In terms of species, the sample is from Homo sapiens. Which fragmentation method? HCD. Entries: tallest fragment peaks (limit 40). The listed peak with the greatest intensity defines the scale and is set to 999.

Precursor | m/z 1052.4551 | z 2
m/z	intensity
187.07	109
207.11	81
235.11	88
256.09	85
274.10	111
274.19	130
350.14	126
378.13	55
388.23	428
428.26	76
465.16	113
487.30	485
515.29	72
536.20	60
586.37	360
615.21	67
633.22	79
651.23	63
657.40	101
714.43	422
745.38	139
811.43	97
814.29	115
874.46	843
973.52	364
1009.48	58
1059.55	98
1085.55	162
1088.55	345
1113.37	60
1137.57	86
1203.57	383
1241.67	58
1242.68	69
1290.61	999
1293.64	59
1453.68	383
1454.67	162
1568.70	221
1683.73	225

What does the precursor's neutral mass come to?
2102.896 Da, calculated as (m/z − 1.00728) × 2.

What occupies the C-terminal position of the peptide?
Arginine, written R.

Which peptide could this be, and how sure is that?
#1 GESFDDYSDDVC[+57.0215]GAVVNVR (0.99)

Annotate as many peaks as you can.
187.07 -> b2 | 207.11 -> internal SF-28 | 235.11 -> internal SF | 256.09 -> b3-18 | 274.10 -> b3 | 274.19 -> y2 | 350.14 -> internal SFD | 378.13 -> internal FDD | 388.23 -> y3 | 465.16 -> internal SFDD | 487.30 -> y4 | 536.20 -> b5 | 586.37 -> y5 | 633.22 -> b6-18 | 651.23 -> b6 | 657.40 -> y6 | 714.43 -> y7 | 814.29 -> b7 | 874.46 -> y8 | 973.52 -> y9 | 1088.55 -> y10 | 1113.37 -> b10-18 | 1203.57 -> y11 | 1290.61 -> y12 | 1453.68 -> y13 | 1568.70 -> y14 | 1683.73 -> y15

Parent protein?
Eukaryotic translation initiation factor 4E (EIF4E, P06730), residues 139 to 157.